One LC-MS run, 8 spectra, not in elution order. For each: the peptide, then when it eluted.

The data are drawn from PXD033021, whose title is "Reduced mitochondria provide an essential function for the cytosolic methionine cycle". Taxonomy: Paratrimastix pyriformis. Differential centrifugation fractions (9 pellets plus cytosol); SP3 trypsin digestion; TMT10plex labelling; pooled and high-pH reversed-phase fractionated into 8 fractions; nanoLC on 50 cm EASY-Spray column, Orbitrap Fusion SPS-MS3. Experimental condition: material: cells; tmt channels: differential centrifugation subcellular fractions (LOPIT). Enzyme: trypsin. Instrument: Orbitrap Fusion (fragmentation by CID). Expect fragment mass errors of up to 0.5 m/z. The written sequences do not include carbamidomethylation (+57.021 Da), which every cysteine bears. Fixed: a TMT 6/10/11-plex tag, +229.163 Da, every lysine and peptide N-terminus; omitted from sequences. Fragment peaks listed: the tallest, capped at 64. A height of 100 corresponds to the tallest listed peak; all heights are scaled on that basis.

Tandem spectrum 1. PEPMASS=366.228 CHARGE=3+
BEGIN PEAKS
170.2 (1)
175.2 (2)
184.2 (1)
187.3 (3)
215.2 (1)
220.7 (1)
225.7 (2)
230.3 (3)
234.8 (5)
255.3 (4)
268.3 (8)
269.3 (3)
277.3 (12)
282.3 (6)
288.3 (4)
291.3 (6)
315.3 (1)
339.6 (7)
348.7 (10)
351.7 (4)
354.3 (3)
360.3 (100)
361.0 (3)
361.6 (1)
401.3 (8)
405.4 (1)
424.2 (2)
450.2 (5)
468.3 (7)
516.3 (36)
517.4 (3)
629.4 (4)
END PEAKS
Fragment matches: y1 (175.2), b2^2 (234.8), y2 (288.3), b3^2 (291.3), b4^2 (348.7), parent-18^3 (360.3), y3 (401.3), b2-18 (450.2), b2 (468.3), y4 (516.3), y4 iso1 (517.4), y5 (629.4)
Proposed peptide: HTLDILR
ID confidence: high, 99%
Eluted at 66.3 min

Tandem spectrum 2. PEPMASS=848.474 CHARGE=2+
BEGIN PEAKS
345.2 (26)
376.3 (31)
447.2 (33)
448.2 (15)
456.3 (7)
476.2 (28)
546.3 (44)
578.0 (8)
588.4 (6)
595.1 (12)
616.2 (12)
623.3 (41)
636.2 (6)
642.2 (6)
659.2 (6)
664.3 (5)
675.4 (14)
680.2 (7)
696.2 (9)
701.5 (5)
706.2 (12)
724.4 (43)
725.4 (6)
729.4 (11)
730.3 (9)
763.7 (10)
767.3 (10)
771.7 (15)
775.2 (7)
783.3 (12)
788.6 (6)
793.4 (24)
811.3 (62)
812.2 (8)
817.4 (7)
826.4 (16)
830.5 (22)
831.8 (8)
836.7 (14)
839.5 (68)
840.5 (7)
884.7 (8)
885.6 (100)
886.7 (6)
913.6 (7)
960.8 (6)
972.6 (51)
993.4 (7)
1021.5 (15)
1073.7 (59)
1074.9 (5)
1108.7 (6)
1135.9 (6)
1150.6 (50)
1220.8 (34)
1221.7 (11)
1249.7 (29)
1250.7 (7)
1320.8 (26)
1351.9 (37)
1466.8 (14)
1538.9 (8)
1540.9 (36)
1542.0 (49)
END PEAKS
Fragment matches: b1 (345.2), y1 (376.3), y2 (447.2), b2 (476.2), y3 (546.3), a3 (595.1), b3 (623.3), y4 (675.4), a4 (696.2), b4-18 (706.2), b4 (724.4), b4 iso1 (725.4), a5 (783.3), y5 (788.6), b5-18 (793.4), b5 (811.3), b5 iso1 (812.2), parent-18^2 (839.5), y6 (885.6), y6 iso1 (886.7), y7 (972.6), b7 (1021.5), y8 (1073.7), b8 (1150.6), y9 (1220.8), y9 iso1 (1221.7), b9 (1249.7), b9 iso1 (1250.7), b10 (1320.8), y10 (1351.9)
Proposed peptide: DMFTSPLEVAK
ID confidence: high, 99%
Eluted at 121.2 min

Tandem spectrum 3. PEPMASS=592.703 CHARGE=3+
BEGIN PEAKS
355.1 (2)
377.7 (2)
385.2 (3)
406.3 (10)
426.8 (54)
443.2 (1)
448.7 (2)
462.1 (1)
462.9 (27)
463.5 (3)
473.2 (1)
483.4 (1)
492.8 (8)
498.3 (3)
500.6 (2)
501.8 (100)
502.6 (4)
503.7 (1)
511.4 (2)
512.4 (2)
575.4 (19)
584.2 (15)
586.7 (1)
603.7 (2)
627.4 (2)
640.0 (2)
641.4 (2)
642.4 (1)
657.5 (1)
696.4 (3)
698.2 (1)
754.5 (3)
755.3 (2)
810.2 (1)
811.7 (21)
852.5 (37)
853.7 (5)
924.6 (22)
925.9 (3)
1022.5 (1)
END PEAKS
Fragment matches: y3 (385.2), b6^2 (406.3), y8^2 (426.8), b7^2 (462.9), y4 (498.3), b10^2 (575.4), y5 (627.4), b4 (641.4), b4 iso1 (642.4), b12^2 (696.4), b5 (754.5), b6 (811.7), y8 (852.5), b7 (924.6)
Proposed peptide: LLNAIGIPGAELPIR
ID confidence: high, 99%
Eluted at 149.4 min

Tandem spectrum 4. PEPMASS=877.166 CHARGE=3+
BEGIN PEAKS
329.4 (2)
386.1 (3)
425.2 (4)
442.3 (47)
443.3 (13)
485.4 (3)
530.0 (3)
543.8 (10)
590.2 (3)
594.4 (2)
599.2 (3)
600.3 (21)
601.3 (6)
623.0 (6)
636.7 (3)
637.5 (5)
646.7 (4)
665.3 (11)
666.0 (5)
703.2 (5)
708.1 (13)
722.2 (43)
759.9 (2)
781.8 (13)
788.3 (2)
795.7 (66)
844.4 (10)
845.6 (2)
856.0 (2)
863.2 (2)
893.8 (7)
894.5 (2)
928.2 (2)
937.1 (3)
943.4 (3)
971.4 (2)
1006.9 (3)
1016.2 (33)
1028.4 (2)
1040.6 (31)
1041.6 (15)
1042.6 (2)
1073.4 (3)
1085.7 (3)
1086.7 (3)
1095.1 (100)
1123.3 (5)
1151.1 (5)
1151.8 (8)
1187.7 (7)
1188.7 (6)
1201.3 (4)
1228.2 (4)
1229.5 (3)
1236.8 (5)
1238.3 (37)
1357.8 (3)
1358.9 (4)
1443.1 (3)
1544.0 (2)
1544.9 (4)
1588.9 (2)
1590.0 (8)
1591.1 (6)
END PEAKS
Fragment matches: b1 (329.4), b2 (386.1), y4-17 (425.2), y4 (442.3), y4 iso1 (443.3), b3 (485.4), b6^2 (543.8), y11^2 (594.4), b4 (600.3), b4 iso1 (601.3), b8^2 (665.3), b9^2 (722.2), b10^2 (795.7), y8 (844.4), y8 iso1 (845.6), b12^2 (893.8), b13^2 (937.1), y9 (943.4), y10 (1040.6), y10 iso1 (1041.6), y17^2 (1073.4), b16-18^2 (1085.7), b16^2 (1095.1), y19^2 (1151.1), y11 (1187.7), y11 iso1 (1188.7), b19^2 (1228.2), y13 (1357.8), b10 (1590.0), b10 iso1 (1591.1)
Proposed peptide: VGVDKEWGLFPVSSLDGPLR
ID confidence: high, 99%
Eluted at 141.7 min

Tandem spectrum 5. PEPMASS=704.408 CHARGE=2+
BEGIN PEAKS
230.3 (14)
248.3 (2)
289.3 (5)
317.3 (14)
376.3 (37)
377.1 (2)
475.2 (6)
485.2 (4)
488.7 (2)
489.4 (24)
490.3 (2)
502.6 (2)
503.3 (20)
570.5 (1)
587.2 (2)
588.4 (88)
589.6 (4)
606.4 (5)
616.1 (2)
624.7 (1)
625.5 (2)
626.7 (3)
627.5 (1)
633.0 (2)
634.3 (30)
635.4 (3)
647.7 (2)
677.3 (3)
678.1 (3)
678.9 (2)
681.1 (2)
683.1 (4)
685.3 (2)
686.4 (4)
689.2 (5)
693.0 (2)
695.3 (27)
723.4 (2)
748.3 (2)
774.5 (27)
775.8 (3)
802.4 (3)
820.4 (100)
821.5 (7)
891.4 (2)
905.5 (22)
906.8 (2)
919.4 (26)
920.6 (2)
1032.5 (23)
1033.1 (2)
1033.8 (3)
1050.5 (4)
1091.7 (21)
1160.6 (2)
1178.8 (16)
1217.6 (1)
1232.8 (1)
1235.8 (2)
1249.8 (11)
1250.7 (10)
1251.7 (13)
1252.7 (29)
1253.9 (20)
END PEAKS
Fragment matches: a1 (289.3), b1 (317.3), y1 (376.3), y1 iso1 (377.1), a2 (475.2), b2-18 (485.2), y2 (489.4), y2 iso1 (490.3), b2 (503.3), y3 (588.4), y3 iso1 (589.6), a3 (606.4), b3 (634.3), b3 iso1 (635.4), a4 (677.3), y4-17 (686.4), parent-18^2 (695.3), y5 (774.5), b5-18 (802.4), b5 (820.4), b5 iso1 (821.5), y6 (905.5), b6 (919.4), b6 iso1 (920.6), b7 (1032.5), y7 (1091.7)
Proposed peptide: SWMADVIK
ID confidence: high, 99%
Eluted at 113.7 min

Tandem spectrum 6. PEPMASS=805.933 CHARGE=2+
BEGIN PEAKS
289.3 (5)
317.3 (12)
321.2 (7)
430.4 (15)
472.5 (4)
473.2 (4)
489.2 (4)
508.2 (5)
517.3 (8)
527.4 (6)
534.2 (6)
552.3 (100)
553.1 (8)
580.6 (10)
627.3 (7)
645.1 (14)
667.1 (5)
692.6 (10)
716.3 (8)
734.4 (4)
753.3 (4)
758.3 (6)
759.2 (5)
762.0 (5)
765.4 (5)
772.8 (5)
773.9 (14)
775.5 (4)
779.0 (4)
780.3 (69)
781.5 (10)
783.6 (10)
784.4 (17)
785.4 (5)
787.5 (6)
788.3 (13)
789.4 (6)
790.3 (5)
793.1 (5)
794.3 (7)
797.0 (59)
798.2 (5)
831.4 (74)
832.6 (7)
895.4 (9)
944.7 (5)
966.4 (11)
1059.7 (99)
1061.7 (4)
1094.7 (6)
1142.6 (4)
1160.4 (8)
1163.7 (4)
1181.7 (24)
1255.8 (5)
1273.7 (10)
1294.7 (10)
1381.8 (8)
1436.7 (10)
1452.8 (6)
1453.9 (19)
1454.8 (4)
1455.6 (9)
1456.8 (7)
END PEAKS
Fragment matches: a1 (289.3), b1 (317.3), y2-17 (321.2), b2 (430.4), a3 (489.2), b3 (517.3), y4-18 (534.2), y4 (552.3), y4 iso1 (553.1), b4-18 (627.3), b4 (645.1), y5 (667.1), b5 (716.3), y6 (780.3), parent-18^2 (797.0), b6 (831.4), y7 (895.4), y8 (966.4), b8 (1059.7), y9 (1094.7), b9-18 (1142.6), b9 (1160.4), y10 (1181.7), b10-18 (1255.8), b10 (1273.7), y11 (1294.7), b11 (1436.7)
Proposed peptide: SISQADLDTLYR
ID confidence: high, 99%
Eluted at 101.0 min

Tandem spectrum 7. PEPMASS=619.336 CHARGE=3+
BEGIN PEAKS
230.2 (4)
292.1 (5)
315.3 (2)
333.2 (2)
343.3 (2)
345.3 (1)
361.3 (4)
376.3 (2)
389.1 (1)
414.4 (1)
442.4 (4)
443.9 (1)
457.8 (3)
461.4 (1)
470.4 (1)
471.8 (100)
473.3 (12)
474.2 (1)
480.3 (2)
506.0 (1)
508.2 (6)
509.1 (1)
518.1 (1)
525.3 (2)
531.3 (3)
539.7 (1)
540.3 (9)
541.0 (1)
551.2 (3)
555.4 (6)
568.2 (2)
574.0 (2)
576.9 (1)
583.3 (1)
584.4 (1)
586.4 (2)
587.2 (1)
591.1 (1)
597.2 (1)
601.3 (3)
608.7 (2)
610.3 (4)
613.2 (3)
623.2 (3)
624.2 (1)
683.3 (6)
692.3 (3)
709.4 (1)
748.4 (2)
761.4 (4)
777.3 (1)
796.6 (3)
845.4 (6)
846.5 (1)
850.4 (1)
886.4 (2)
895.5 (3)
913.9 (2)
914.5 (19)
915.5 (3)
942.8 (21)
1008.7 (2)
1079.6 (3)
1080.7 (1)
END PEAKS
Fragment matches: a1 (333.2), b1 (361.3), b6^2 (457.8), y6^2 (471.8), y2 (473.3), y2 iso1 (474.2), b2 (508.2), b2 iso1 (509.1), y7^2 (540.3), y3 (601.3), b3 (623.2), b3 iso1 (624.2), b10-18^2 (683.3), y5 (845.4), y5 iso1 (846.5), b6 (914.5), b6 iso1 (915.5), y7 (1079.6), y7 iso1 (1080.7)
Proposed peptide: MFDPGHPPFQPK
ID confidence: high, 99%
Eluted at 98.4 min

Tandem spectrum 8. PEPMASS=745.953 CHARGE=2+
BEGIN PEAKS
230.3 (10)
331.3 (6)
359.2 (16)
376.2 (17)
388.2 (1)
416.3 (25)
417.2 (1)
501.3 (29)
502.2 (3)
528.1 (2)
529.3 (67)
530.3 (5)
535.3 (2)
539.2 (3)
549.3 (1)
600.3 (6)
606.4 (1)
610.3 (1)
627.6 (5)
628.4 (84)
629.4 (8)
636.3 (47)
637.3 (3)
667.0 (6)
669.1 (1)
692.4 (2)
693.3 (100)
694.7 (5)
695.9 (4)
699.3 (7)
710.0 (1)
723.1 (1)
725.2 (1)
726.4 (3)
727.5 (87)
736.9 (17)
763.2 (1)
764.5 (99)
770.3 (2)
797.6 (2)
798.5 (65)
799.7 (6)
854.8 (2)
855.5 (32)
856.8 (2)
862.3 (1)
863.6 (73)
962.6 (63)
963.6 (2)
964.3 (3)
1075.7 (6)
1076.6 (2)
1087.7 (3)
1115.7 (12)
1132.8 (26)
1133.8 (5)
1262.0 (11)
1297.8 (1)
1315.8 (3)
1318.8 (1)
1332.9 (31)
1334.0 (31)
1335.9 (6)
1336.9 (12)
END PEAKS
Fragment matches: a1 (331.3), b1 (359.2), y1 (376.2), b2 (416.3), b2 iso1 (417.2), a3 (501.3), b3 (529.3), b3 iso1 (530.3), y2 (539.2), a4 (600.3), b4 (628.4), b4 iso1 (629.4), y3 (636.3), y3 iso1 (637.3), y4 (693.3), b5 (727.5), parent-18^2 (736.9), y5 (764.5), b6 (798.5), b7 (855.5), y6 (863.6), y7 (962.6), y7 iso1 (963.6), y8 (1075.7), y8 iso1 (1076.6), a9 (1087.7), b9 or y9-17 (1115.7), y9 (1132.8), y9 iso1 (1133.8)
Proposed peptide: EGIVVAGPYK
ID confidence: high, 99%
Eluted at 92.1 min